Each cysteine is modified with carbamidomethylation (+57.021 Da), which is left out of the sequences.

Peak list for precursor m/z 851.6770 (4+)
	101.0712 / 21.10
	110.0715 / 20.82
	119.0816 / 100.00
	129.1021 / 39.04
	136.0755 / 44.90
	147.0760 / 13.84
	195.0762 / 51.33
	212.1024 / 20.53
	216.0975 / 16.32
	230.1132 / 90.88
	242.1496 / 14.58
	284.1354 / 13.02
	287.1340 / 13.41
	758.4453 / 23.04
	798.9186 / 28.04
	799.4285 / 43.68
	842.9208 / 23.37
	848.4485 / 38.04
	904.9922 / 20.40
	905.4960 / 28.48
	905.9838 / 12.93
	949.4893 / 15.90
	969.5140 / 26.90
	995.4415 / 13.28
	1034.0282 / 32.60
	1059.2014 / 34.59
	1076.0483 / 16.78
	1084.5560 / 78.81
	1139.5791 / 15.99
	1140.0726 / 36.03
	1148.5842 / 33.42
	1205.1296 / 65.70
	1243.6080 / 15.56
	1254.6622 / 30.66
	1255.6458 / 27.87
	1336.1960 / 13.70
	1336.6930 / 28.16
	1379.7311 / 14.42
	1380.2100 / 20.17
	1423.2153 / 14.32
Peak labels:
y1	147.0760
y2	284.1354
y13^2	798.9186
y14^2	848.4485
y15^2	904.9922
y16^2	969.5140
y17^2	1034.0282
y18^2	1084.5560
y19^2	1148.5842
y20^2	1205.1296
y21^2	1254.6622
y22^2	1336.1960
y24^2	1423.2153
b2	230.1132
b3	287.1340
b10	995.4415
y18-17^2	1076.0483
y19-18^2	1139.5791
y19-17^2	1140.0726
b2-18	212.1024
internal-SQ	216.0975
internal-LQ	242.1496
immonium Q	101.0712
immonium H	110.0715
immonium Y	136.0755
y15^2 13C	905.4960
y22^2 13C	1336.6930
Assignment: TQGGSQSSYVLQTEELVVNKQQRETKNSHQ, probability 99%
Modified residues: none | Molecular formula: C141H231N45O53 | Calculated monoisotopic mass: 3402.6764 Da | Bonds covered: 15 of 29 | Order taken from the database: T1-Q2, G4-Q6, V18-S28

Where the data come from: Biological source: Homo sapiens. Recorded for this sample: material: ejaculated spermatozoa. Fragmentation: HCD.